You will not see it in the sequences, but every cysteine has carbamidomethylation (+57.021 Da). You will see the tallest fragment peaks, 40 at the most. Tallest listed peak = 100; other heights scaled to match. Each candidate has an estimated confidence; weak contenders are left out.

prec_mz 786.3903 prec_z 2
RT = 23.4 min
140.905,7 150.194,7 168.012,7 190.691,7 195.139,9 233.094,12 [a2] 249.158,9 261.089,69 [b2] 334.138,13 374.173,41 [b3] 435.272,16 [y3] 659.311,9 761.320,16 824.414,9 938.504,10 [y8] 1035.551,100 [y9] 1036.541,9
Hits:
  MELYPTISSDIRF, 0.90
Formula: C71H110N16O22S; Monoisotopic mass: 1570.7701 Da; Bonds covered: 5 of 12; Protein's organism: Mus musculus; Residues whose order the peaks leave open: M1-E2, T6-D10, I11-F13

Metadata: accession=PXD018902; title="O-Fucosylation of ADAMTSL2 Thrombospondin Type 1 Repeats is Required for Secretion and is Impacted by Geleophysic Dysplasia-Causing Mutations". Source species: Mus musculus. Conditions of this sample: strain: HEK293T (expression host); material: purified recombinant ADAMTSL2-Myc-6xHis protein. Protease: chymotrypsin. MS2 spectra: HCD, acquired on Q Exactive.